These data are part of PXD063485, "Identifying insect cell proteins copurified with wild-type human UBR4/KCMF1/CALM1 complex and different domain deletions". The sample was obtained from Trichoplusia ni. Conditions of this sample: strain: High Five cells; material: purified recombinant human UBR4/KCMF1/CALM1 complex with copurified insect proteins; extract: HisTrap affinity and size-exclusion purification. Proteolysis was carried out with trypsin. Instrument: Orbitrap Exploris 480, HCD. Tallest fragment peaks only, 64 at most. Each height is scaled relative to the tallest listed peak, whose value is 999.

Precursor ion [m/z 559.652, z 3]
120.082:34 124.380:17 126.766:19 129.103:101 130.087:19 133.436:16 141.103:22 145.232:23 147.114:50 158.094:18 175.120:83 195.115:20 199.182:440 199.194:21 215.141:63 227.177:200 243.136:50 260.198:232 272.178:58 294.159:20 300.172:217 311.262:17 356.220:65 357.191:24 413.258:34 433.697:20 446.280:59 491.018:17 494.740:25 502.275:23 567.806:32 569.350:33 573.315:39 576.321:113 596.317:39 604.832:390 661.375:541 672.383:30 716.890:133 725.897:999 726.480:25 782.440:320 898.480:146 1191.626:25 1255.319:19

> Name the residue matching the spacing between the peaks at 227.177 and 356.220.
Gap: 129.043 | Match: glutamate (E) | Residue mass: 129.043

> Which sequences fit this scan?
LLELGPRPEVAQQAR
ID confidence: 99%

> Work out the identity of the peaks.
158.094 is y1-NH3, 175.120 is y1, 199.182 is a2, 215.141 is int LE-CO, 227.177 is b2, 243.136 is int LE, 356.220 is b3, 357.191 is y3-NH3, 502.275 is y4, 567.806 is y10-NH3²⁺, 573.315 is y5, 576.321 is y10²⁺, 596.317 is y11-NH3²⁺, 604.832 is y11²⁺, 661.375 is y12²⁺, 672.383 is y6, 716.890 is y13-H2O²⁺, 725.897 is y13²⁺, 782.440 is y14²⁺, 898.480 is y8, 1191.626 is y11-NH3

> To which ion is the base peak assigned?
The identity of the m/z 725.897 peak is y13²⁺: the last 13 residues (ELGPRPEVAQQAR), charge 2+.